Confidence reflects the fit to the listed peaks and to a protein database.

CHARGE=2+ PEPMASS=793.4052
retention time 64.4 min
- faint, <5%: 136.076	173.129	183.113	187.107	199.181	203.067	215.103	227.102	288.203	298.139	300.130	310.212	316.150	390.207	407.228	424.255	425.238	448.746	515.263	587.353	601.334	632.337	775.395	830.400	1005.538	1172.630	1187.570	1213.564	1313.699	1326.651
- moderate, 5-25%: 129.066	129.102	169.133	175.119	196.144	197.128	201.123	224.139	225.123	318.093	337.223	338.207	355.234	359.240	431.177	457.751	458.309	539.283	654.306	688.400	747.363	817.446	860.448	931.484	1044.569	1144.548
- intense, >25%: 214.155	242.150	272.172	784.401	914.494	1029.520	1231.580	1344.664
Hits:
* QILSDDPETEVALR | secure, 99%
Backbone bonds with an ion: 12 of 13; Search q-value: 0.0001; From protein: SDR family NAD(P)-dependent oxidoreductase (F7D13_12040, A0ABX6EIU5); Neutral mass: 1584.796 Da
Peak annotations: 173.13 int. LS-28, 175.12 y(1), 183.11 int. LS-18, 201.12 int. LS, 203.07 int. SD, 214.16 a(2), 224.14 b(2)-18, 225.12 b(2)-17, 227.10 int. PE, 242.15 b(2), 288.20 y(2), 298.14 int. LSD-18, 316.15 int. LSD, 318.09 int. SDD, 337.22 b(3)-18, 338.21 b(3)-17, 355.23 b(3), 359.24 y(3), 424.26 b(4)-18, 425.24 b(4)-17, 431.18 int. LSDD, 448.75 y(8)-18^2, 457.75 y(8)^2, 458.31 y(4), 515.26 y(9)^2, 539.28 b(5)-18, 587.35 y(5), 654.31 b(6)-18, 688.40 y(6), 784.40 precursor-18^2, 817.45 y(7), 914.49 y(8), 1029.52 y(9), 1144.55 y(10), 1213.56 y(11)-18, 1231.58 y(11), 1326.65 y(12)-18, 1344.66 y(12)

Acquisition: The analysed material came from Methylocystis hydrogenophila. Conditions of this sample: strain: SC2; material: cells. Enzymatic digestion was performed using trypsin. Which instrument? Q Exactive.